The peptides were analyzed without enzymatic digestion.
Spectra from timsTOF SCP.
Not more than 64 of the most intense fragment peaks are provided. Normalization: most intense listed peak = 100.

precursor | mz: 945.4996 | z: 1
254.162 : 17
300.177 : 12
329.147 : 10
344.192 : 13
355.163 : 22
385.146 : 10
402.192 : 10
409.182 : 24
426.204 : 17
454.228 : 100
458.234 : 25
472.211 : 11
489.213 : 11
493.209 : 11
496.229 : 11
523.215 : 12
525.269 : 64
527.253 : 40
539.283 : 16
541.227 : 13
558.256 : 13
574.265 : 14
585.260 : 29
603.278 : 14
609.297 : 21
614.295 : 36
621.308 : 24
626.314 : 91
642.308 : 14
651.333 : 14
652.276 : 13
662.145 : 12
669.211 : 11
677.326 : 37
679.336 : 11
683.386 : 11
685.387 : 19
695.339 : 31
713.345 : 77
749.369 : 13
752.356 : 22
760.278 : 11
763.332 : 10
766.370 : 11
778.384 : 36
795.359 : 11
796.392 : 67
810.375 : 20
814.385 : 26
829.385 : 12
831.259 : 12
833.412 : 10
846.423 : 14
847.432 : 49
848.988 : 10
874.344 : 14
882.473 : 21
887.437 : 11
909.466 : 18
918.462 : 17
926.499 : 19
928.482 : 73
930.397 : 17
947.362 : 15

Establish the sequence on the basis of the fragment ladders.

The neutral mass is 944.492 Da for the 1+ precursor at m/z 945.4996.

For the y series, read from the C-terminus and start from water plus a proton (19.018):
y 621.308: +602.290 = residues left unassigned
y 749.369: +128.061 = Q
y 846.423: +97.054 = P
Delta (MH+ - last y): 99.08 = V

b ladder as read from the N-terminus, with a proton (1.007) as the base:
b 454.228: +453.221 = residues left unassigned
b 525.269: +71.041 = A
b 626.314: +101.045 = T
b 713.345: +87.031 = S
b 814.385: +101.040 = T
Gap between the last b ion and the whole peptide (MH+, less water): 113.10 = L/I

Across the two ladders, b 454.228 to the complement of y 621.308: 129.03 = E

The peptide in the match is VPQEATSTL, at 944.481 Da by calculation. The ladders do not distinguish L from I.

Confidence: 99%
Ion assignments:
y6	621.308
y7	749.369
y8	846.423
b4	454.228
b5	525.269
b6	626.314
b7	713.345
b8	814.385
y8-17	829.385
b6-17	609.297
b7-18	695.339
b8-18	796.392
int QEA	329.147
int PQE	355.163
int PQEA	426.204
int PQEAT	527.253